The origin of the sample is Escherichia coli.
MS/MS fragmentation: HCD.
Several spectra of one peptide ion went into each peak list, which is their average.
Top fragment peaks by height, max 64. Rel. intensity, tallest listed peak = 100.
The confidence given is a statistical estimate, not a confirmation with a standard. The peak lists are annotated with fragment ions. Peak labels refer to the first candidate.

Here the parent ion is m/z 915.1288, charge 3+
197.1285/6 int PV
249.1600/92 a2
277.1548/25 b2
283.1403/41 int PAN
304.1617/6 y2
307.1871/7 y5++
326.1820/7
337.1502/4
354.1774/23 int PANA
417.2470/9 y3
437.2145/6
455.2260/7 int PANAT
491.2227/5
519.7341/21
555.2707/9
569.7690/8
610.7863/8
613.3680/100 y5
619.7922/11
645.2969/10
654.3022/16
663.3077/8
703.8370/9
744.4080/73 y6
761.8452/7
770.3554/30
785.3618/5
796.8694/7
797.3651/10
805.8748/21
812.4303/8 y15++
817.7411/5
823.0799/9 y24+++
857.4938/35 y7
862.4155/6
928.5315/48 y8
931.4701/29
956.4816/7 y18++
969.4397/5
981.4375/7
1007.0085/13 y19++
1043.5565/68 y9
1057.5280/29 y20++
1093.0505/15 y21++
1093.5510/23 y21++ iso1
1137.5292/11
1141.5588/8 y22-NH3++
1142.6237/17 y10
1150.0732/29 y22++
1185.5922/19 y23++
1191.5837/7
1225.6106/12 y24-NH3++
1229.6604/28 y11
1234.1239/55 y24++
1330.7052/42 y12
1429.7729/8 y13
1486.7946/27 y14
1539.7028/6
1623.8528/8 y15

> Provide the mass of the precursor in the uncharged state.
Using (m/z − 1.00728) × 3, the mass is 2742.365 Da.

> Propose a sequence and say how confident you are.
LYPANATTNSSHGVTSVDAIMPVLER
Confidence: firm